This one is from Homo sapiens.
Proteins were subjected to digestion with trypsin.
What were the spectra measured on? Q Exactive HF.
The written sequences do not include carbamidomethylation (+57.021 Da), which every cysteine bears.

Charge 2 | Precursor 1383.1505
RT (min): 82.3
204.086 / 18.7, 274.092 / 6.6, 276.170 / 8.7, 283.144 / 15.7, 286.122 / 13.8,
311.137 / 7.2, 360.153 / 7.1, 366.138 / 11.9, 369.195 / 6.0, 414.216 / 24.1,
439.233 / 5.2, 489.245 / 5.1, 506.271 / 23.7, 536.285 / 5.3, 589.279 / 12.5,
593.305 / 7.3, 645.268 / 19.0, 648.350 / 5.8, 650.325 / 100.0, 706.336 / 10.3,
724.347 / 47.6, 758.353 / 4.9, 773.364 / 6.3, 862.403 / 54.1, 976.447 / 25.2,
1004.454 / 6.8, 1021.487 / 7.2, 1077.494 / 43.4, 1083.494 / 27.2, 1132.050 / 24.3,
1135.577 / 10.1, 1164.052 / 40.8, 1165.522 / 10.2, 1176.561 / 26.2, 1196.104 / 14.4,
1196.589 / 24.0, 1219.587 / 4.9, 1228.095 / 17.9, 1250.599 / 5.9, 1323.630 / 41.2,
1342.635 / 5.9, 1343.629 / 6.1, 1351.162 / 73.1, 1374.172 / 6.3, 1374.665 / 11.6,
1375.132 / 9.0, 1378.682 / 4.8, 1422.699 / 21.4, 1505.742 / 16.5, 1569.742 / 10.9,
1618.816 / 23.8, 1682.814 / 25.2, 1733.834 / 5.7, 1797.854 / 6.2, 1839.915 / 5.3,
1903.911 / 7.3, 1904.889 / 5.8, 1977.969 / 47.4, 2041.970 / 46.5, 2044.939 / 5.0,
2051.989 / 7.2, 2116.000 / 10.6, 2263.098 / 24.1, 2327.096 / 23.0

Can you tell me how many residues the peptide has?
24 residues in total.

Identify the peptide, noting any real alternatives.
1. YFKPGMPFDLM(ox)VFVTNPDGSPAYR [90%]

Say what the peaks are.
276.170 -> int FK | 283.144 -> a2 | 286.122 -> int PGM | 311.137 -> b2 | 360.153 -> int PFD | 414.216 -> int KPGM | 439.233 -> b3 | 489.245 -> y4-NH3 | 506.271 -> y4 | 536.285 -> b4 | 593.305 -> b5 | 645.268 -> int PGMPFD | 650.325 -> y6 | 706.336 -> b6-H2O | 724.347 -> b6 | 862.403 -> y8 | 976.447 -> y9 | 1021.487 -> y18^2 | 1077.494 -> y10 | 1083.494 -> b9 | 1132.050 -> y21-CH4SO^2 | 1164.052 -> y21^2 | 1176.561 -> y11 | 1196.589 -> b10 | 1219.587 -> y22-NH3^2 | 1228.095 -> y22^2 | 1323.630 -> y12 | 1351.162 -> prec-CH4SO^2 | 1378.682 -> b12-CH4SO | 1422.699 -> y13 | 1505.742 -> y14-CH4SO | 1569.742 -> y14 | 1618.816 -> y15-CH4SO | 1682.814 -> y15 | 1797.854 -> y16 | 1839.915 -> b16-CH4SO | 1903.911 -> b16 | 1977.969 -> y18-CH4SO | 2041.970 -> y18 | 2051.989 -> b18-CH4SO | 2116.000 -> b18 | 2327.096 -> y21

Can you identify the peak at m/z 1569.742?
Identity of m/z 1569.742: y14 - the last 14 residues (MVFVTNPDGSPAYR), charge 1+.

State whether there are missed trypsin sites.
Zero.

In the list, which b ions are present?
b2, b3, b4, b5, b6, b9, b10, b16 and b18.

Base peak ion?
Identity of m/z 650.325: y6 - the last 6 residues (GSPAYR), charge 1+.